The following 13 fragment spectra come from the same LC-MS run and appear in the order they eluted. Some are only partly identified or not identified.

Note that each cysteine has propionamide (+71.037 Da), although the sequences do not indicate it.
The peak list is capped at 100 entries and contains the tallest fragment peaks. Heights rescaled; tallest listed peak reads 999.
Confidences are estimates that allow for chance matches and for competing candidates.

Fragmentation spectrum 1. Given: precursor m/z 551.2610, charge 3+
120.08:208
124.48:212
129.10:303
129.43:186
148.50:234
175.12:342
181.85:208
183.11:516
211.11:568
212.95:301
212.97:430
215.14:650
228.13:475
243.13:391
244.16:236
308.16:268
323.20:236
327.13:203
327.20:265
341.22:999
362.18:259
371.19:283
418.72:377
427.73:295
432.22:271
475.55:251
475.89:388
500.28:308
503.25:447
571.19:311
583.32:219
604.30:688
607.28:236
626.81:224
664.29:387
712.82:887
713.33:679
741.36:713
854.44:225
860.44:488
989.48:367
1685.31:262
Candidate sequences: {"LNPNDEDIHTANE(me)R": 0.90}
Modified residues: methylation on E13
Molecular formula: C67H106N22O27
Backbone bonds with an ion: 9 of 13
Species: Bos taurus
Ion assignments: 175.12 = y1, 432.22 = y3, 503.25 = y4, 604.30 = y5, 741.36 = y6, 371.19 = y6^2, 854.44 = y7, 427.73 = y7^2, 607.28 = y10^2, 664.29 = y11^2, 712.82 = y12^2, 228.13 = b2, 362.18 = y6-18^2, 418.72 = y7-18^2, 211.11 = b2-17, 308.16 = b3-17

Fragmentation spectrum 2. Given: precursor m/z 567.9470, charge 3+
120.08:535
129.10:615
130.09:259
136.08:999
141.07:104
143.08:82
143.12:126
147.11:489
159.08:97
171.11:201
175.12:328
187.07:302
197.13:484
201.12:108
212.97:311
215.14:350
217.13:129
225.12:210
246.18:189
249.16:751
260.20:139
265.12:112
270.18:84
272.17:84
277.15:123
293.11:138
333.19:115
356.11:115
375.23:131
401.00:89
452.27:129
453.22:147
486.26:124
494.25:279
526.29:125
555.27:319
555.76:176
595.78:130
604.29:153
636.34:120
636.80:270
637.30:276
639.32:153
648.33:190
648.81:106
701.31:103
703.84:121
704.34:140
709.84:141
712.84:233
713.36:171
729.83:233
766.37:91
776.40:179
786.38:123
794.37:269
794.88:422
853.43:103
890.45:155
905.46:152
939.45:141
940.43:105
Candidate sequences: {"LYEEDFKQDMAALK as its M+1 isotope": 0.99}
Modified residues: none
Molecular formula: C76H117N17O25S
Backbone bonds with an ion: 6 of 13
Species: Bos taurus
Ion assignments: 147.11 = y1, 260.20 = y2, 776.40 = y7, 526.29 = y9^2, 712.84 = y12^2, 794.37 = y13^2, 277.15 = b2, 129.10 = y1-18, 130.09 = y1-17, 703.84 = y12-18^2, 249.16 = a2, 120.08 = imm F, 136.08 = imm Y, 704.34 = y12-18^2 M+1

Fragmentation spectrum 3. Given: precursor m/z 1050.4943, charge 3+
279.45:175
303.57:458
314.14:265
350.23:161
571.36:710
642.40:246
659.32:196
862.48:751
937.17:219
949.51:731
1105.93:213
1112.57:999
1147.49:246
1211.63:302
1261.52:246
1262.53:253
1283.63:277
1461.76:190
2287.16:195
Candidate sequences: {"LWM(ox)DDVNEQNPTDISYVYSGYAPLSVR as its M+1 isotope": 0.75, "LW(ox)MDDVNEQNPTDISYVYSGYAPLSVR as its M+1 isotope": 0.10}
Species: Bos taurus
Ion assignments for the first candidate: 571.36 = y5, 642.40 = y6, 862.48 = y8, 949.51 = y9, 1112.57 = y10, 1211.63 = y11, 1461.76 = y13, 1147.49 = b9, 1261.52 = b10, 314.14 = internal PTD, 1262.53 = b10 M+1

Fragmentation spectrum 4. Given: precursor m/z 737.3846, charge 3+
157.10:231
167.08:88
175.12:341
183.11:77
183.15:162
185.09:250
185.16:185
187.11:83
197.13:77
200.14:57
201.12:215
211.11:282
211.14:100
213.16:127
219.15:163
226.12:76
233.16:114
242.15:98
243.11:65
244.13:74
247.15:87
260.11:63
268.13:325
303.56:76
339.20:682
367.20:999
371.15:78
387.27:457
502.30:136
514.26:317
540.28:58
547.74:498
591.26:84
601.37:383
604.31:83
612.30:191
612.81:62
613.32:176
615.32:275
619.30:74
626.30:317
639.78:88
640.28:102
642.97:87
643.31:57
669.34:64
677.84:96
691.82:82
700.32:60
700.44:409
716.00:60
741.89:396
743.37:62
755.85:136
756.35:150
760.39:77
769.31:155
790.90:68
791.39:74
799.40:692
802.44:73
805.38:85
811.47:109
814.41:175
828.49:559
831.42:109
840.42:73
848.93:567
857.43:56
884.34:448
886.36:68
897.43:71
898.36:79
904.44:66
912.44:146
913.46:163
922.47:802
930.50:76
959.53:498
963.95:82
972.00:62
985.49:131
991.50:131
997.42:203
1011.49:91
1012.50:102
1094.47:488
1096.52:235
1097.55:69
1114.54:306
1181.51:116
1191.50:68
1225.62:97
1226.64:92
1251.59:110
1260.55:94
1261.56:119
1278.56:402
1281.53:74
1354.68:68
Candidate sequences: {"IN(-nh3)GVFVDKEEHMQVVDLVR": 0.75, "other": 0.25}
Ion assignments: 175.12 = y1, 387.27 = y3, 502.30 = y4, 601.37 = y5, 700.44 = y6, 828.49 = y7, 959.53 = y8, 1225.62 = y10, 613.32 = y10^2, 1354.68 = y11, 677.84 = y11^2, 741.89 = y12^2, 799.40 = y13^2, 848.93 = y14^2, 922.47 = y15^2, 972.00 = y16^2, 211.11 = b2, 268.13 = b3, 367.20 = b4, 514.26 = b5, 985.49 = b9, 1114.54 = b10, 1251.59 = b11, 626.30 = b11^2, 691.82 = b12^2, 755.85 = b13^2, 805.38 = b14^2, 912.44 = b16^2, 811.47 = y7-17, 604.31 = y10-18^2, 790.90 = y13-17^2, 840.42 = y14-17^2, 913.46 = y15-18^2, 991.50 = y17-18^2, 1096.52 = b10-18, 183.11 = a2, 339.20 = a4, 157.10 = internal GV, 185.16 = internal LV-28, 213.16 = internal LV, 219.15 = internal VF-28, 244.13 = internal DK, 247.15 = internal VF, 260.11 = internal MQ, 756.35 = b13^2 M+1

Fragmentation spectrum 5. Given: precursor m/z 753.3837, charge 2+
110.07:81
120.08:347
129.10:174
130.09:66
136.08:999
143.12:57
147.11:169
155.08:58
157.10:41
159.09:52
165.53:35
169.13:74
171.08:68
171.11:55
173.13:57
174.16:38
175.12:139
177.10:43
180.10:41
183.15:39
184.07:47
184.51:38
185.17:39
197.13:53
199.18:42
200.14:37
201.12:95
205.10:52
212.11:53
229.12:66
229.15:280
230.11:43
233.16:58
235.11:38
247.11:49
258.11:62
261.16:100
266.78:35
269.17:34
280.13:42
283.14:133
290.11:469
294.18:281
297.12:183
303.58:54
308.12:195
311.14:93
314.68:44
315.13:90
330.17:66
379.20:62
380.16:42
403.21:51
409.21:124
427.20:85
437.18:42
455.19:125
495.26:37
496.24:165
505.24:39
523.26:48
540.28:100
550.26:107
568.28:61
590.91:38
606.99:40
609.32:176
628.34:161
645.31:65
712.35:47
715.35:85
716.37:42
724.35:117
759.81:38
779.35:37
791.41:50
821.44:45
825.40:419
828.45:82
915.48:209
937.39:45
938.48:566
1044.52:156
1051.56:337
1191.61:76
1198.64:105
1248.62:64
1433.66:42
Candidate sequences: {"GSYFLITDISDFK": 0.99}
Modified residues: none
Molecular formula: C71H104N14O22
Backbone bonds with an ion: 10 of 12
Ion assignments: 147.11 = y1, 294.18 = y2, 409.21 = y3, 496.24 = y4, 609.32 = y5, 724.35 = y6, 825.40 = y7, 938.48 = y8, 1051.56 = y9, 1198.64 = y10, 308.12 = b3, 455.19 = b4, 568.28 = b5, 129.10 = y1-18, 130.09 = y1-17, 290.11 = b3-18, 437.18 = b4-18, 550.26 = b5-18, 427.20 = a4, 540.28 = a5, 173.13 = internal IS-28, 201.12 = internal IS, 229.12 = internal DI, 233.16 = internal FL-28, 261.16 = internal FL, 283.14 = internal YF-28, 311.14 = internal YF, 330.17 = internal ITD, 120.08 = imm F, 136.08 = imm Y

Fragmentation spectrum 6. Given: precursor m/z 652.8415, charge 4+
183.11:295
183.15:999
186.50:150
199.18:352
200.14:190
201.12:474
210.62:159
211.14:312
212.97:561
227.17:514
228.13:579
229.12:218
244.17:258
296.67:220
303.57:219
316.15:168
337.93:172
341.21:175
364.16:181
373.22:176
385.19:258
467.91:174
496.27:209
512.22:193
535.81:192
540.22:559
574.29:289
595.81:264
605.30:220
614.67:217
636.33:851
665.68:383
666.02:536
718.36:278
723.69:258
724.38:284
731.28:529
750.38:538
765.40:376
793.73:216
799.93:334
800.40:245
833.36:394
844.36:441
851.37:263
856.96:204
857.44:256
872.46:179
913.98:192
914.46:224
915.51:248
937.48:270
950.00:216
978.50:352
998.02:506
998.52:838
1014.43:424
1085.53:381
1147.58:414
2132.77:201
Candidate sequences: {"INPICPADLVIDHSIQVDFNRR as its M+2 isotope": 0.55, "IN(deam)PICPADLVIDHSIQVDFNRR as its M+1 isotope": 0.25, "other": 0.20}
Ion assignments for the first candidate: 296.67 = y4^2, 636.33 = y10^2, 750.38 = y12^2, 799.93 = y13^2, 913.98 = y15^2, 998.02 = y17^2, 665.68 = y17^3, 723.69 = y18^3, 793.73 = y20^3, 228.13 = b2, 200.14 = a2, 341.21 = internal IQV, 385.19 = internal PIC, 496.27 = internal PADLV, 998.52 = y17^2 M+1

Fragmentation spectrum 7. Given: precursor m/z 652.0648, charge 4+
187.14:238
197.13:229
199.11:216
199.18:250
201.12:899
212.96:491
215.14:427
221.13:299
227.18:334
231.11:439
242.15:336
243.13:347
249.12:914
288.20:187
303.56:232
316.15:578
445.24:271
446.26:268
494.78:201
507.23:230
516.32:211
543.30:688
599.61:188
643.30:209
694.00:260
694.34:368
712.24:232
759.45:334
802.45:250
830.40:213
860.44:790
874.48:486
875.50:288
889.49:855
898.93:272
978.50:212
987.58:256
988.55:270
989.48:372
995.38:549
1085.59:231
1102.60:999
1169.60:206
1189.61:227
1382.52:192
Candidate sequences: {"EFFTPWHDSQEDPVSTHLIYR as its M+1 isotope": 0.90}
Modified residues: none
Molecular formula: C120H166N30O36
Backbone bonds with an ion: 7 of 20
Species: Bos taurus
Ion assignments: 802.45 = y6, 889.49 = y7, 445.24 = y7^2, 988.55 = y8, 494.78 = y8^2, 1085.59 = y9, 543.30 = y9^2, 830.40 = y14^2, 898.93 = y15^2, 599.61 = y15^3, 694.00 = y17^3, 507.23 = b4-18, 249.12 = a2, 694.34 = y17^3 M+1

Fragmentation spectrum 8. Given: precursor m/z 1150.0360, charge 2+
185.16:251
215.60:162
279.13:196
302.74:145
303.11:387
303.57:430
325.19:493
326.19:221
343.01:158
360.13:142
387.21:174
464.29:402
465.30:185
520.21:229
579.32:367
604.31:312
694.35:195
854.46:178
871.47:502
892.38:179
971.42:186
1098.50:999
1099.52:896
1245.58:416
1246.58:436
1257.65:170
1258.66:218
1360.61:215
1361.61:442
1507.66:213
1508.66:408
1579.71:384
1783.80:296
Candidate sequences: {"VLCQGFAFDFPGSYDDGFLK as its M+2 isotope": 0.90}
Modified residues: only the fixed ones
Molecular formula: C108H149N23O31S
Backbone bonds with an ion: 9 of 19
Species: Bos taurus
Ion assignments: 464.29 = y4, 579.32 = y5, 694.35 = y6, 1098.50 = y10, 1245.58 = y11, 1360.61 = y12, 1507.66 = y13, 1099.52 = y19^2, 387.21 = b3, 185.16 = a2, 360.13 = internal CQG, 520.21 = internal PGSYD, 1246.58 = y11 M+1, 1361.61 = y12 M+1, 1508.66 = y13 M+1

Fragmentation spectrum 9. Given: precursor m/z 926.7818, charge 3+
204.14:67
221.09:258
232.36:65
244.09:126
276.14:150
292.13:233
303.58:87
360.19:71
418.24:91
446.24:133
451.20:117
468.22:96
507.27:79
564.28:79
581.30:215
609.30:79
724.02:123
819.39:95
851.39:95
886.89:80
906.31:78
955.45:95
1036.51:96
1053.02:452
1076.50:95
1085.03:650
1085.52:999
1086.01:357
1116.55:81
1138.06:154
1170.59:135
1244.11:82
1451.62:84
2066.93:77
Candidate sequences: {"YGAFGLPVTVAHLQDETHM(ox)LFGSDR as its M+1 isotope": 0.90}
Modified residues: oxidation on M19
Molecular formula: C124H185N33O38S
Backbone bonds with an ion: 7 of 24
Species: Bos taurus
Ion assignments: 1451.62 = y12, 851.39 = y14^2, 886.89 = y15^2, 1036.51 = y18^2, 1085.03 = y19^2, 221.09 = b2, 292.13 = b3, 609.30 = b6, 819.39 = y14-64^2, 1053.02 = y19-64^2, 1076.50 = y19-17^2, 2066.93 = b19-17, 276.14 = internal GAF, 1085.52 = y19^2 M+1

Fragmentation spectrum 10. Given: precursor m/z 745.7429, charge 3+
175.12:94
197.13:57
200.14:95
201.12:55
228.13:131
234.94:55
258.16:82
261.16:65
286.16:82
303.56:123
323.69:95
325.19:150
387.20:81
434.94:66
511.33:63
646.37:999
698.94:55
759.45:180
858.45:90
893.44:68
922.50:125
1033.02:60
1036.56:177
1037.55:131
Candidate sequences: {"VWTPVQFININYIPVQFR as its M+1 isotope": 0.90}
Modified residues: none
Molecular formula: C109H160N26O25
Backbone bonds with an ion: 8 of 17
Species: Bos taurus
Ion assignments: 175.12 = y1, 646.37 = y5, 323.69 = y5^2, 759.45 = y6, 922.50 = y7, 1036.56 = y8, 286.16 = b2, 387.20 = b3, 858.45 = b7, 258.16 = a2, 197.13 = internal PV, 200.14 = internal VQ-28, 228.13 = internal VQ, 261.16 = internal FI, 325.19 = internal PVQ

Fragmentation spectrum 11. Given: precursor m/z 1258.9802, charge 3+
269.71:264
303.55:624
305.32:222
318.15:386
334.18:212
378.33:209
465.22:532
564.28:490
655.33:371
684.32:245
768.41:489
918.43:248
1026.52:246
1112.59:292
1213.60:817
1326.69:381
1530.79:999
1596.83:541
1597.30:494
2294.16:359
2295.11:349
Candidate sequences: {"TFSFVMPSLVEEIPLDKDDLGLITSSQSAAYAISK as its M+2 isotope": 0.60, "other": 0.40}
Ion assignments: 1213.60 = y12, 1326.69 = y13, 1530.79 = y29^2, 1596.83 = b30^2, 655.33 = y13-17^2, 318.15 = b3-18, 465.22 = b4-18, 564.28 = b5-18, 334.18 = internal SFV, 684.32 = internal PLDKDD

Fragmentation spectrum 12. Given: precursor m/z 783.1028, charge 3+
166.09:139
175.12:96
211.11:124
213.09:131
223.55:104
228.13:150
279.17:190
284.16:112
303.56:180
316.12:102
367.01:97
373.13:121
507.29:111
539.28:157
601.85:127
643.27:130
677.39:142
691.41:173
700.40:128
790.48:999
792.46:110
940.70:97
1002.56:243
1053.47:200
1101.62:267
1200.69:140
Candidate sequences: {"LPPNVVAVPDVVQAAADADILIF": 0.90}
Modified residues: none
Molecular formula: C109H175N25O32
Backbone bonds with an ion: 7 of 22
Species: Bos taurus
Ion assignments: 166.09 = y1, 279.17 = y2, 691.41 = b7, 790.48 = b8, 1002.56 = b10, 1101.62 = b11, 1200.69 = b12, 213.09 = internal PD, 228.13 = internal VQ, 373.13 = internal ADAD, 507.29 = internal PPNVV, 539.28 = internal PDVVQ

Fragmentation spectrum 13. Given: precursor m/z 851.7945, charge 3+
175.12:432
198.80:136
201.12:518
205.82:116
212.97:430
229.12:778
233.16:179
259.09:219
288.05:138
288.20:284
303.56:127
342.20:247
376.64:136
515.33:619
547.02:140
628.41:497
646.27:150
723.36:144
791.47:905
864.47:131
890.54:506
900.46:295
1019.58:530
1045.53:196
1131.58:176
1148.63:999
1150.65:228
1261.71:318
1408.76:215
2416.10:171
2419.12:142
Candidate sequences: {"DLIQTTEVMLFIEEVYLNLLR as its M+1 isotope": 0.99}
Modified residues: none
Molecular formula: C117H190N26O35S
Backbone bonds with an ion: 13 of 20
Species: Bos taurus
Ion assignments: 175.12 = y1, 288.20 = y2, 515.33 = y4, 628.41 = y5, 791.47 = y6, 890.54 = y7, 1019.58 = y8, 1148.63 = y9, 1261.71 = y10, 1408.76 = y11, 229.12 = b2, 342.20 = b3, 900.46 = b8, 201.12 = a2, 259.09 = internal EE

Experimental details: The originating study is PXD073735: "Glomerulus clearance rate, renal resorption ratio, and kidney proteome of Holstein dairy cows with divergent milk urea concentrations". Sample origin: Bos taurus. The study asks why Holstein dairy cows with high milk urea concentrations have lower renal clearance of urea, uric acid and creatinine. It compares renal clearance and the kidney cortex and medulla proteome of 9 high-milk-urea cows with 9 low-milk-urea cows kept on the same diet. Conditions of this sample: strain: German Holstein; material: kidney cortex and medulla; medium: total mixed ration, 15% crude protein. Enzymatic digestion was performed using trypsin. Acquired on Q Exactive HF.